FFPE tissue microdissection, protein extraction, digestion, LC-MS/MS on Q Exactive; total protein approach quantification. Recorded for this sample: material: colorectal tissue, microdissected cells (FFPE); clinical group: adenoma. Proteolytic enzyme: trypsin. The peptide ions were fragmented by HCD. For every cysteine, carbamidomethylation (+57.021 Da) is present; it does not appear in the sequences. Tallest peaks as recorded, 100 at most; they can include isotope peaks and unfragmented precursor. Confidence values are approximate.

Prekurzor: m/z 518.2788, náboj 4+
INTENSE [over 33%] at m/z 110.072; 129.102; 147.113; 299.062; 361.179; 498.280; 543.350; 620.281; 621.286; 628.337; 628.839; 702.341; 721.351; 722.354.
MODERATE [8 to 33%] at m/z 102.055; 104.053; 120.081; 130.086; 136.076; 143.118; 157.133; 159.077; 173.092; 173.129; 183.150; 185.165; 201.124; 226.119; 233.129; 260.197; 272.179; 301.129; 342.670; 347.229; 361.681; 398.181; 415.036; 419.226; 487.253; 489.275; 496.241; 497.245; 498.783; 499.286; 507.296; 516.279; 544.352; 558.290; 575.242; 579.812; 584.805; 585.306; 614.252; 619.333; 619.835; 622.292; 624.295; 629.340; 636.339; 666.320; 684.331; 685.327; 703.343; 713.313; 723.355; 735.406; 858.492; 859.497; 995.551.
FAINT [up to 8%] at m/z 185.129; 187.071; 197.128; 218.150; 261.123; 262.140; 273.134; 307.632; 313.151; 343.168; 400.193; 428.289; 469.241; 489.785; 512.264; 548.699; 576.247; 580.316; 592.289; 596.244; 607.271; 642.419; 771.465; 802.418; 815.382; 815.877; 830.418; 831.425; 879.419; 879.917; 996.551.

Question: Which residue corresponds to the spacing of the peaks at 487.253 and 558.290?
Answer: Measured gap 71.037 versus residue mass 71.037: a match to alanine (A).

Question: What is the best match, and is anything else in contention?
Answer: DAKTAASGIPYHSEVPVSLK (secure, 99%)

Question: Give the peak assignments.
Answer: 102.055 = Imm-E; 110.072 = Imm-H; 129.102 = y1-H2O; 130.086 = y1-NH3; 136.076 = Imm-Y; 147.113 = y1; 159.077 = a2; 173.092 = internal TA; 173.129 = internal SL-CO; 187.071 = b2; 197.128 = internal VP; 201.124 = internal SL; 233.129 = internal PY-CO; 260.197 = y2; 261.123 = internal PY; 272.179 = y5++; 273.134 = internal YH-CO; 301.129 = internal YH; 342.670 = b8-H2O++; 343.168 = b8-H2O++ isotope; 347.229 = y3; 398.181 = internal PYH; 419.226 = y11+++; 428.289 = y4-H2O; 469.241 = b5-H2O; 487.253 = b5; 489.275 = y9-H2O++; 498.280 = y9++; 498.783 = y9++ isotope; 499.286 = y9++ 2nd isotope; 543.350 = y5; 544.352 = y5 isotope; 558.290 = b6; 579.812 = y10++; 580.316 = y10++ isotope; 619.333 = y11-H2O++; 619.835 = y11-H2O++ isotope; 628.337 = y11++; 628.839 = y11++ isotope; 629.340 = y11++ 2nd isotope; 642.419 = y6; 684.331 = b8-H2O; 702.341 = b8; 703.343 = b8 isotope; 771.465 = y7; 858.492 = y8; 859.497 = y8 isotope; 995.551 = y9; 996.551 = y9 isotope